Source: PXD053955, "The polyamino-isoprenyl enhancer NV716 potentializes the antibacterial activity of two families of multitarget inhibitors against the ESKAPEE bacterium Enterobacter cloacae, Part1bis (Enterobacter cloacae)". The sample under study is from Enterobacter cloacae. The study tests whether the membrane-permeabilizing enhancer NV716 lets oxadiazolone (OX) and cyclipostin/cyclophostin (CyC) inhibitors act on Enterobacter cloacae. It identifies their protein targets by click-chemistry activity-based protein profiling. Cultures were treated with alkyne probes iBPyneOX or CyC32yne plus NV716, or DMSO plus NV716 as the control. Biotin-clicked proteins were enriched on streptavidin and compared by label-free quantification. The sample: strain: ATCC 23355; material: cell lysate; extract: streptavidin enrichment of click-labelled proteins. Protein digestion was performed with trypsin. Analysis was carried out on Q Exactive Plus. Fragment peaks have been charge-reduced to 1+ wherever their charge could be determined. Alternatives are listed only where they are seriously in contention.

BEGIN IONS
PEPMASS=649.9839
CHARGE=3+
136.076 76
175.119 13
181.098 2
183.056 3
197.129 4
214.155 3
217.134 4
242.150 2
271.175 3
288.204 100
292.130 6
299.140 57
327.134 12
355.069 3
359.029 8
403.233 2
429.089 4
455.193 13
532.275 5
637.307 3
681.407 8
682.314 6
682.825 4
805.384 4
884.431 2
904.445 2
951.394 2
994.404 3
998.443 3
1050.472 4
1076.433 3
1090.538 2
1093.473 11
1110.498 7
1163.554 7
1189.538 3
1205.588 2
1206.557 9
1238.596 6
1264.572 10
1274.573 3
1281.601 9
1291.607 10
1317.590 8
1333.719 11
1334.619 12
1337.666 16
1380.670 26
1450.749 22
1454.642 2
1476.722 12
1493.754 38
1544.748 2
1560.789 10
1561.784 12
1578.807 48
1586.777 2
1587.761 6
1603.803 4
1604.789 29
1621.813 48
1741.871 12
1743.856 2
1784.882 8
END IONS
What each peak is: 175.119: y_1+ +R, 288.204: y_2+ +L, 403.233: y_3+ +D, 532.275: y_4+ +E, 1110.498: y_8+, 1281.601: y_9+ +K(+43.01), 1380.670: y_10+ +V, 1493.754: y_11+ +I, 1621.813: y_12+ +Q, 1784.882: y_13+ +Y, 327.134: b_2+ +YY, 455.193: b_3+ +Q, 271.175: y_2-NH3+, 1093.473: y_8-NH3+, 1264.572: y_9-NH3+, 1476.722: y_11-NH3+, 1603.803: y_12-H2O+, 1604.789: y_12-NH3+, 884.431: y_13-NH3++, 299.140: a_2+, 214.155: internal QI-CO, 242.150: internal QI, 292.130: internal YQ, 136.076: immonium Y
Matches:
  YYQIVK(+43.01)C(+57.02)FRDEDLR | 85%
  none of these | 15%
Mods: carbamylation on K6 and carbamidomethylation on C7
Molecular formula: C86H130N24O26S
Calculated monoisotopic mass: 1946.9309 Da
Intensity explained: 64%
Cleavages seen: 10 of 13
Observed mass: 1946.930 Da
Order not shown by the fragments: C7-D10